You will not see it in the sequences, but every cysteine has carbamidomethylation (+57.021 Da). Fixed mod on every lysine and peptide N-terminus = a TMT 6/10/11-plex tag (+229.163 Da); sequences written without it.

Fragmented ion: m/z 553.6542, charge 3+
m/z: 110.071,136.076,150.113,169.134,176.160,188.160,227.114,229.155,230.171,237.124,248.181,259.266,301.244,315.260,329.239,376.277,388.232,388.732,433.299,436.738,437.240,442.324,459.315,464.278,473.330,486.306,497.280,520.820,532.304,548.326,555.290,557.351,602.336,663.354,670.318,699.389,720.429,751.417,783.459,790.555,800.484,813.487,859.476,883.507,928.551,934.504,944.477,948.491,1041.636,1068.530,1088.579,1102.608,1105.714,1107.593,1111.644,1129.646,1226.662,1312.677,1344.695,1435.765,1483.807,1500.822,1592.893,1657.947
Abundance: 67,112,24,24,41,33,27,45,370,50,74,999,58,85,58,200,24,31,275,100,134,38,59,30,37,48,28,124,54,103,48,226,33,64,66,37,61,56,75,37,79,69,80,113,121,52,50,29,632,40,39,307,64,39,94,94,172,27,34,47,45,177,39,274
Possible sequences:
  VLDSRPVDDGK	firm, 99%
Modified residues: only the fixed ones; Chemical formula: C66[13C]8H125N17[15N]2O23; Precursor error: +0.2 ppm; Bond coverage: 8 of 10; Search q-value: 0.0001; Protein: Transcriptional repressor NrdR (nrdR, Q45549); Location: 13-23; Precursor neutral mass: 1657.941 Da; Stretches of unproven order: S4-R5, P6-V7
Assigned peaks: cleaved tag = 230.17, a1 = 301.24, b1 = 329.24, y1 = 376.28, y2 = 433.30, b2 = 442.32, y3 = 548.33, b3 = 557.35, y4 = 663.35, b5-NH3 = 783.46, b5 = 800.48, y6 = 859.48, y8 = 1102.61, b8 = 1111.64, b9 = 1226.66

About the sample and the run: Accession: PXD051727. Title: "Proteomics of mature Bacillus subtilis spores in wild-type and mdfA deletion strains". This sample is of Bacillus subtilis PY79 origin. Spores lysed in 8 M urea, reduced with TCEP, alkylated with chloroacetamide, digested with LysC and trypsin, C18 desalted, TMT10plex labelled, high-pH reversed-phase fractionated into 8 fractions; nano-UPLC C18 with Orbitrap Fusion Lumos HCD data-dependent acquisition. Experimental condition: strain: PY79; material: mature spores; extract: high pH reversed-phase peptide fraction; fraction: 3. Proteins were subjected to digestion with trypsin.